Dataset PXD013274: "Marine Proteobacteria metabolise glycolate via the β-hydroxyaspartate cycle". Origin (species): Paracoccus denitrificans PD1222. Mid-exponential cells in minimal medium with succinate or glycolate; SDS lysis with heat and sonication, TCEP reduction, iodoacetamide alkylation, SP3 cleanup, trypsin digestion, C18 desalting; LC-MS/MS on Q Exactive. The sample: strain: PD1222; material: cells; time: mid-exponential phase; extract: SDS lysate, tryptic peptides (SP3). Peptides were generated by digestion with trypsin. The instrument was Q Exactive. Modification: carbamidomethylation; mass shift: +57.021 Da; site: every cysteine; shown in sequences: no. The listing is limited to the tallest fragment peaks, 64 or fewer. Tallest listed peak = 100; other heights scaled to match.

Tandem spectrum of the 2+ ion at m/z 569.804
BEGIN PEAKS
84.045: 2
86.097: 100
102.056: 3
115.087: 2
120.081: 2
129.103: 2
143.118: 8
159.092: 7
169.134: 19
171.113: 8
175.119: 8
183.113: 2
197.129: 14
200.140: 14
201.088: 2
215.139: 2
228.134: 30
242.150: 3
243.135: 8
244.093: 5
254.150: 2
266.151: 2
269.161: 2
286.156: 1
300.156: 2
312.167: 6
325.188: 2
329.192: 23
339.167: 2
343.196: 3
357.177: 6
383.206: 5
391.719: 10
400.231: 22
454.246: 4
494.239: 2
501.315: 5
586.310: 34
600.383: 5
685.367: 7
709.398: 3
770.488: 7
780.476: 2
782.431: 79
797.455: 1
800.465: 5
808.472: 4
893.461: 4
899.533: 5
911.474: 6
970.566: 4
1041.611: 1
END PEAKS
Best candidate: GGIEPVWAPGR (0.99)
Chemical formula: C52H79N15O14; Intensity explained: 85%; Backbone bonds with an ion: 7 of 10; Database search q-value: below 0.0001; Protein: TonB-dependent receptor (Pden_2610, A1B5A3); Location: 645-655; Species: Paracoccus denitrificans; Observed mass: 1137.593 Da; Order taken from the database: G1-I3, P9-G10
Interpreted peaks:
y1	175.119
y3	329.192
y4	400.231
y5	586.310
y6 2+	343.196
y7	782.431
y7 2+	391.719
y8	911.474
b3	228.134
b4	357.177
y3-NH3	312.167
y4-NH3	383.206
y8-H2O	893.461
b4-H2O	339.167
a3	200.140
int. GI-CO	143.118
int. PV-CO	169.134
int. GI	171.113
int. PV	197.129
int. IE-CO	215.139
int. IE	243.135
int. VW	286.156
int. GIE	300.156
int. PVWA	454.246
imm(E-H2O)	84.045
imm(L/I)	86.097
imm(E)	102.056
imm(W)	159.092